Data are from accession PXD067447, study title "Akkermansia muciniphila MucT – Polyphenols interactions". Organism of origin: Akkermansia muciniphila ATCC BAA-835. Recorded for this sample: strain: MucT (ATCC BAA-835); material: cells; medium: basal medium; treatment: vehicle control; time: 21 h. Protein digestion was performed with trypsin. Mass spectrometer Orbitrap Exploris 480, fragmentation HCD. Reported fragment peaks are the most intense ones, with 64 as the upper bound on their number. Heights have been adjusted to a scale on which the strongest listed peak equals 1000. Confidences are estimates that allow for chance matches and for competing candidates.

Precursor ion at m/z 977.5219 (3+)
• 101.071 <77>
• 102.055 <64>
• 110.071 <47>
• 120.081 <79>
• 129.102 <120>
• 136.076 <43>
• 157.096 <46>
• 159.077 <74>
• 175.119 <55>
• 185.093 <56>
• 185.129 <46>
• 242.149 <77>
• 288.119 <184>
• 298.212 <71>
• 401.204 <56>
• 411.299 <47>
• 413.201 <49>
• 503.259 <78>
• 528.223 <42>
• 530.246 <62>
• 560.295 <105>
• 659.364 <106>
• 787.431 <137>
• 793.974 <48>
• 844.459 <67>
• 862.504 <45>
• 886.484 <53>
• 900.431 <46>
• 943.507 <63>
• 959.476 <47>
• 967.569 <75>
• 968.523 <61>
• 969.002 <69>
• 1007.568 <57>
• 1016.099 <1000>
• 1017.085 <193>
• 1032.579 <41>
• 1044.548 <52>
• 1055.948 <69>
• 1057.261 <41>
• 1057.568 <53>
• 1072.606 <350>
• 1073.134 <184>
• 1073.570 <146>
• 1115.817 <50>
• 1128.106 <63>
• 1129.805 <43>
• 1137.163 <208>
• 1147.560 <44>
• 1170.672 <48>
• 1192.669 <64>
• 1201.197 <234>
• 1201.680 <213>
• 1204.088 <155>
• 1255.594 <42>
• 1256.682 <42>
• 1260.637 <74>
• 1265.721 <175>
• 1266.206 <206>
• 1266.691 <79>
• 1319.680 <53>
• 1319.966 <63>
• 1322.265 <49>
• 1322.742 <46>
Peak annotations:
E immonium	102.06
Y immonium	136.08
y1	175.12
b2	185.13
b3	298.21
b4	411.30
y23++	1204.09
y24++	1260.64
Top hit: IALLLGGPGAEREVSLVSGNSVYDALC[Propionamide]R
Confidence: very low